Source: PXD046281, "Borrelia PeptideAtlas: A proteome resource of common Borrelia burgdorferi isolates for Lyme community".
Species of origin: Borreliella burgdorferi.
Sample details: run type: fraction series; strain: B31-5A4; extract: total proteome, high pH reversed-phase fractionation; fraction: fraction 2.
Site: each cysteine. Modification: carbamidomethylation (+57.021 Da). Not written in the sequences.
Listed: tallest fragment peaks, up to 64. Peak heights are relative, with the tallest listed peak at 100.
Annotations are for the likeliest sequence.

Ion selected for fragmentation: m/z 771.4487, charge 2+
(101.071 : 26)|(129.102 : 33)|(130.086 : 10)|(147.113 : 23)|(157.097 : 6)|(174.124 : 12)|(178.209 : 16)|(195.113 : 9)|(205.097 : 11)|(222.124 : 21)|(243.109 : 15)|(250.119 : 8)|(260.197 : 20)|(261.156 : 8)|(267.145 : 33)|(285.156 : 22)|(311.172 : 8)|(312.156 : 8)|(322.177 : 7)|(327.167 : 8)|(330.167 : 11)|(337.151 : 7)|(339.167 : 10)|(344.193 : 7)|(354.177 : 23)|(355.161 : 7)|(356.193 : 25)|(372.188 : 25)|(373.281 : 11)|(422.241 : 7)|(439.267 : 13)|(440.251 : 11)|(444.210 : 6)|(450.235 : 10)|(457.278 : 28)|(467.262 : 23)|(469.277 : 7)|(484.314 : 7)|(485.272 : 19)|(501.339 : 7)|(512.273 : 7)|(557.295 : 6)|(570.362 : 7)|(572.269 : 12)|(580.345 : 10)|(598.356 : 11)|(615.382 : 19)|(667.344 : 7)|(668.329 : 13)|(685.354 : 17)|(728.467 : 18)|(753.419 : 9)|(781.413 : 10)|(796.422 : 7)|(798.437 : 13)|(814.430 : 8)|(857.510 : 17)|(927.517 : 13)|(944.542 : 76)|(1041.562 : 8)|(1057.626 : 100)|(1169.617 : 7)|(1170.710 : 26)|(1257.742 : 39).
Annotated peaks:
- y1, 147.113
- y2, 261.156
- y11, 1257.742
- b2, 285.156
- b3, 372.188
- b4, 485.272
- b5, 598.356
- y1-H2O, 129.102
- y1-NH3, 130.086
- b2-H2O, 267.145
- b3-H2O, 354.177
- b3-NH3, 355.161
- b4-H2O, 467.262
- b5-H2O, 580.345
- b9-NH3++, 512.273
- a3, 344.193
- a4, 457.278
- a5, 570.362
- internal NQ, 243.109
- internal NQI, 356.193
- immonium Q, 101.071
Peptide: [Acetyl]-KNSILISNQIKNK (90%)
Matched intensity: 39%
Cleavages seen: 6 of 12
Observed mass: 1540.883 Da